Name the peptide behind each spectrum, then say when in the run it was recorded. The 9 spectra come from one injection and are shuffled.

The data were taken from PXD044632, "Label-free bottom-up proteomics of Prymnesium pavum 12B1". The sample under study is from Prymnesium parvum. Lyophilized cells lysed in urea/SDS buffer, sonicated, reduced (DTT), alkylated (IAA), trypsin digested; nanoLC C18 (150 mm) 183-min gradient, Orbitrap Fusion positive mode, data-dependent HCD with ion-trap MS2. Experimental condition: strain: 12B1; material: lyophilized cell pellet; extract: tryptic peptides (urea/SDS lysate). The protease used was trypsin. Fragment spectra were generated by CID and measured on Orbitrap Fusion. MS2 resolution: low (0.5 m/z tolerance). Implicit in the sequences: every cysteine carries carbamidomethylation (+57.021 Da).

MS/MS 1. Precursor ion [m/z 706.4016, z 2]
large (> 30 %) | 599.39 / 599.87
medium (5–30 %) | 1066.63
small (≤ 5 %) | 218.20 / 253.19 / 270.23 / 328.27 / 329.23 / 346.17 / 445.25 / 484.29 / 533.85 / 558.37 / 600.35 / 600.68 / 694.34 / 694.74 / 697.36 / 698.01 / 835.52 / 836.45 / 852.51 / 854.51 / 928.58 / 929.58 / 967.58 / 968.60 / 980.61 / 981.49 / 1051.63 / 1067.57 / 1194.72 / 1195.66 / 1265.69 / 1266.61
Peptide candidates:
  VDLRPSWLVQAK, 0.99
Ions assigned: 218.20 is y2, 484.29 is b4, 558.37 is y5, 599.39 is y10^2, 854.51 is b7, 928.58 is y8, 929.58 is y8 iso1, 967.58 is b8, 968.60 is b8 iso1, 1194.72 is b10, 1195.66 is b10 iso1, 1265.69 is b11, 1266.61 is b11 iso1
Elution time: 82.9 minutes

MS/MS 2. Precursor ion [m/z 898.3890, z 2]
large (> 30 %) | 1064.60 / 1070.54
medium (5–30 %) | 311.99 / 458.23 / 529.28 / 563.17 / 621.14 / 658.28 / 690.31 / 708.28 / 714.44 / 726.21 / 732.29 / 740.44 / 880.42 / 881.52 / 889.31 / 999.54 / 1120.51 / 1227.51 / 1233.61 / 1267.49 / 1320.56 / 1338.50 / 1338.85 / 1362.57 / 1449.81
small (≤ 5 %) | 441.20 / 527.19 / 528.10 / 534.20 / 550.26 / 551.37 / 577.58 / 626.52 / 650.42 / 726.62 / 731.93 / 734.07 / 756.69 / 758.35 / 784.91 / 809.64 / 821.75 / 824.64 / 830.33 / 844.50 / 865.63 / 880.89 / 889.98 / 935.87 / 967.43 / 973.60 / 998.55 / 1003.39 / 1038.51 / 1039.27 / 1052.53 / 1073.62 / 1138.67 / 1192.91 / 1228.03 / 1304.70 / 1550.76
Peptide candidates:
  GMASSEYPESVEAPDAR, 0.99
Ions assigned: 441.20 is y4-17, 458.23 is y4, 529.28 is y5, 563.17 is b6, 658.28 is y6, 708.28 is b7-18, 726.21 is b7, 844.50 is y8, 1052.53 is y10-18, 1070.54 is y10, 1120.51 is b11-18, 1233.61 is y11, 1267.49 is b12, 1320.56 is b13-18, 1338.50 is b13, 1362.57 is y12
Elution time: 60.1 minutes

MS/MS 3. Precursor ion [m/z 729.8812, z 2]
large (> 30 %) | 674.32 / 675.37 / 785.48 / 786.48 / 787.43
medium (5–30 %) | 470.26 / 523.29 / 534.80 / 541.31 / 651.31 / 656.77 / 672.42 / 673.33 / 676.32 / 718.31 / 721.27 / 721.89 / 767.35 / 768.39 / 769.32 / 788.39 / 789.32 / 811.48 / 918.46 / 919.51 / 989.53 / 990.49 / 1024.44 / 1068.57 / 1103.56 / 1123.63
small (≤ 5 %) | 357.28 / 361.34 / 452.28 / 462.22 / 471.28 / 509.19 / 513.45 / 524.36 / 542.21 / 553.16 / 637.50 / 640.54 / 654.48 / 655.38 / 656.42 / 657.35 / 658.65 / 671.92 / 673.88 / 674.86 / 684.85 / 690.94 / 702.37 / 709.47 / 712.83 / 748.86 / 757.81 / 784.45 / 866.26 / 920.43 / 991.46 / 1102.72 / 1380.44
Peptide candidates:
  GSVILAMLPDTGER, 0.99
Ions assigned: 357.28 is b4, 361.34 is y3, 452.28 is b5-18, 462.22 is y4, 470.26 is b5, 513.45 is a6, 523.29 is b6-18, 541.31 is b6, 654.48 is b7-18, 672.42 is b7, 674.32 is y6, 767.35 is b8-18, 785.48 is b8, 787.43 is y7, 918.46 is y8, 989.53 is y9, 1102.72 is y10
Elution time: 97.1 minutes

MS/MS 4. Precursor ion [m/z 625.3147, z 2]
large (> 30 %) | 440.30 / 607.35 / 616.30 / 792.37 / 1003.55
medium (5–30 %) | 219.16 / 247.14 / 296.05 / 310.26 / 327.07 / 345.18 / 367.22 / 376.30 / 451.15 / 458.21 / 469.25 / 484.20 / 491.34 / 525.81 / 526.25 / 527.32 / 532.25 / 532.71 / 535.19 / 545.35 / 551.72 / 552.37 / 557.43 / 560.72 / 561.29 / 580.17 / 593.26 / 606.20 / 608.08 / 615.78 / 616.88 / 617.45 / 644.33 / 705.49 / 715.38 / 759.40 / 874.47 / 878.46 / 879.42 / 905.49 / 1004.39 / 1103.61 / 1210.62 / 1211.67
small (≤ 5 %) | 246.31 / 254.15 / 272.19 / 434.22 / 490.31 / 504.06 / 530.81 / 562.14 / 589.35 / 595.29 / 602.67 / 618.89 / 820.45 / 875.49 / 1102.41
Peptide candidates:
  FVEDDSPTLVK, 0.99
Ions assigned: 219.16 is a2, 246.31 is y2, 247.14 is b2, 376.30 is b3, 491.34 is b4, 557.43 is y5, 606.20 is b5, 616.30 is parent-18^2, 644.33 is y6, 759.40 is y7, 874.47 is y8, 875.49 is y8 iso1, 1003.55 is y9, 1103.61 is b10
Elution time: 58.9 minutes

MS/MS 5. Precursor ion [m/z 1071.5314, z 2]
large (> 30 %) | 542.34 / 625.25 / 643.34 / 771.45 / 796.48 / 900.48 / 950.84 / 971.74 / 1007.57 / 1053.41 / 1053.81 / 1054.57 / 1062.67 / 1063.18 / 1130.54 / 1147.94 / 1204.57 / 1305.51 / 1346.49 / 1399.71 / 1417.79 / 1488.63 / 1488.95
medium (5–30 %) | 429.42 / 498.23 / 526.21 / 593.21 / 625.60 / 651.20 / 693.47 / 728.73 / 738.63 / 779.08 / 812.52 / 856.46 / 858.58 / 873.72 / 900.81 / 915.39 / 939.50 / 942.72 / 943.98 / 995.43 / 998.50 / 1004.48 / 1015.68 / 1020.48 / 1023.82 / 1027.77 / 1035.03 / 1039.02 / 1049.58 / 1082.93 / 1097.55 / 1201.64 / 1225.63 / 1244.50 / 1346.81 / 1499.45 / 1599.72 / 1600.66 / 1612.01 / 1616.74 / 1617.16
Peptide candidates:
  IQANVQAASEDDEKTPLGQK, 0.99
Ions assigned: 498.23 is a5, 526.21 is b5, 542.34 is y5, 643.34 is y6, 771.45 is y7, 796.48 is b8, 858.58 is y16^2, 900.48 is y8, 915.39 is y17^2, 950.84 is y18^2, 995.43 is b10-17, 998.50 is y9-17 or b19^2, 1015.68 is y9, 1062.67 is parent-18^2, 1130.54 is y10, 1225.63 is b12-17, 1346.49 is y12, 1417.79 is y13, 1488.63 is y14, 1599.72 is y15-17, 1600.66 is b15, 1616.74 is y15
Elution time: 49.9 minutes

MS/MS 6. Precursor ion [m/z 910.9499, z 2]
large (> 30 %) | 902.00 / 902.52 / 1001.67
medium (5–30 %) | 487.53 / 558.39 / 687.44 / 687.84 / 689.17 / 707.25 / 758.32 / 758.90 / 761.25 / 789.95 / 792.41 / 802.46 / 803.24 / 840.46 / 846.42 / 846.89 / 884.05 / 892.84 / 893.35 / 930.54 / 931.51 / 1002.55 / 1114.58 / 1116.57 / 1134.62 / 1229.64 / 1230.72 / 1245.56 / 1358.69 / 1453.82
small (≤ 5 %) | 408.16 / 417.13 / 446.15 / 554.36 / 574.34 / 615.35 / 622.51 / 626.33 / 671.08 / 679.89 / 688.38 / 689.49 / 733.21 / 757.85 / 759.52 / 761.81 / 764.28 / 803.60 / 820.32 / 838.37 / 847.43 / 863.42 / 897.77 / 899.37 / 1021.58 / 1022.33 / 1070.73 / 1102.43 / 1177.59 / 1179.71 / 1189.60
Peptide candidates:
  ELGYEDIAKDEAQLAR, 0.99
Ions assigned: 558.39 is y5, 574.34 is b5-18, 615.35 is y11^2, 679.89 is y12^2, 687.44 is y6, 707.25 is b6, 789.95 is y14^2, 792.41 is a7, 802.46 is y7, 820.32 is b7, 846.42 is y15^2, 863.42 is a8, 902.00 is parent-18^2, 930.54 is y8, 931.51 is y8 iso1, 1001.67 is y9, 1114.58 is y10, 1116.57 is b10-18, 1134.62 is b10, 1229.64 is y11, 1230.72 is y11 iso1, 1245.56 is b11-18, 1358.69 is y12
Elution time: 85.9 minutes

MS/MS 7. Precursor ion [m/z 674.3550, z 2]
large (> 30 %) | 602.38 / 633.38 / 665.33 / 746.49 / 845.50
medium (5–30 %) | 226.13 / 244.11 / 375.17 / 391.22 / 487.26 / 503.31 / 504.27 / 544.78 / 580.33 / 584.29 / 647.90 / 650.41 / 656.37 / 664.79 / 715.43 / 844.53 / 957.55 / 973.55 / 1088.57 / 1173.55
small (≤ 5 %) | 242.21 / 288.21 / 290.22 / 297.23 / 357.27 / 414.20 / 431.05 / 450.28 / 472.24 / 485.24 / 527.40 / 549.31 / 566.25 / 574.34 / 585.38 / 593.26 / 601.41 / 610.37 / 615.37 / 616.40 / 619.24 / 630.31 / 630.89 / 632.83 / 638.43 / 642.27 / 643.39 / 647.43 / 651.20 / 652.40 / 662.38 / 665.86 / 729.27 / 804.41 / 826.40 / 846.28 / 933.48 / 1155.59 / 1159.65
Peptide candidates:
  STADKVIELTDR, 0.99
Ions assigned: 242.21 is b3-18, 290.22 is y2, 357.27 is b4-18, 375.17 is b4, 391.22 is y3, 485.24 is b5-18, 487.26 is y4-17 or y8^2, 503.31 is b5, 504.27 is y4, 544.78 is y9^2, 574.34 is a6, 580.33 is y10^2, 584.29 is b6-18, 602.38 is b6, 615.37 is y5-18, 630.89 is y11^2, 633.38 is y5, 665.33 is parent-18^2, 715.43 is b7, 746.49 is y6, 826.40 is b8-18, 844.53 is b8, 845.50 is y7, 957.55 is b9, 973.55 is y8, 1088.57 is y9, 1155.59 is b11-18, 1159.65 is y10, 1173.55 is b11
Elution time: 55.8 minutes

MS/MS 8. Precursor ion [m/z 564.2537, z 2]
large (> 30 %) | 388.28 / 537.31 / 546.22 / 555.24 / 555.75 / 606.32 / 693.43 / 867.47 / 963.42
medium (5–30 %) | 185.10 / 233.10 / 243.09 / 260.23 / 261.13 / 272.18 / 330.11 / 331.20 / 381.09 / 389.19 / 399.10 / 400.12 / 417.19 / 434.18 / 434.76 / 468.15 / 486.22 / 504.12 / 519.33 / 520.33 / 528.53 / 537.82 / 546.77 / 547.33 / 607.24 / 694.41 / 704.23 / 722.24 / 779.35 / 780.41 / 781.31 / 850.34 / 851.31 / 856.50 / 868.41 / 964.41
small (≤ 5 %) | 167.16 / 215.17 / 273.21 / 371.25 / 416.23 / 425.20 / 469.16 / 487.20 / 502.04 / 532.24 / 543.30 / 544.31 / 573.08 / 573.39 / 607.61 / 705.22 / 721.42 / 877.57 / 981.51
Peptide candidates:
  EMSSSSMGAIK, 0.99
Ions assigned: 233.10 is a2, 243.09 is b2-18, 260.23 is y2, 261.13 is b2, 330.11 is b3-18, 371.25 is y4-17, 388.28 is y4, 389.19 is y4 iso1, 417.19 is b4-18, 434.18 is y9^2, 504.12 is b5-18, 519.33 is y5, 520.33 is y5 iso1, 555.24 is parent-18^2, 606.32 is y6, 607.24 is y6 iso1, 693.43 is y7, 694.41 is y7 iso1, 722.24 is b7-18, 779.35 is b8-18, 780.41 is y8, 781.31 is y8 iso1, 850.34 is b9-18, 851.31 is b9-18 iso1, 867.47 is y9, 963.42 is b10-18, 964.41 is b10-18 iso1
Elution time: 38.3 minutes

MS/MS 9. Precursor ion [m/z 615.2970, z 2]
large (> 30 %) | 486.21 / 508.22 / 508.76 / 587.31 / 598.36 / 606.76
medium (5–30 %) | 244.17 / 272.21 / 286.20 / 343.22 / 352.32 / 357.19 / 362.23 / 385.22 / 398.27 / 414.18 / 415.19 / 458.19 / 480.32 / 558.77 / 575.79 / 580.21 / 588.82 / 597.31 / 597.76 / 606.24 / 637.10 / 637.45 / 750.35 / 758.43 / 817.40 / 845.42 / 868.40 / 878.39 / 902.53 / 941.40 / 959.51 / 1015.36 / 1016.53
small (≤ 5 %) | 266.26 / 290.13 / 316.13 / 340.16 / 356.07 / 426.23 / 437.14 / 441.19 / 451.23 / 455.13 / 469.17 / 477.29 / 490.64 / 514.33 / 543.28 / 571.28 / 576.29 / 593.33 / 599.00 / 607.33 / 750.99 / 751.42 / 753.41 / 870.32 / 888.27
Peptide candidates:
  LTHQLCDGSAK, 0.99
Ions assigned: 352.32 is b3, 362.23 is y4, 477.29 is y5, 480.32 is b4, 508.22 is y9^2, 558.77 is y10^2, 576.29 is b5-17, 593.33 is b5, 606.24 is parent-18^2, 750.35 is y7, 753.41 is b6, 868.40 is b7, 878.39 is y8
Elution time: 15.4 minutes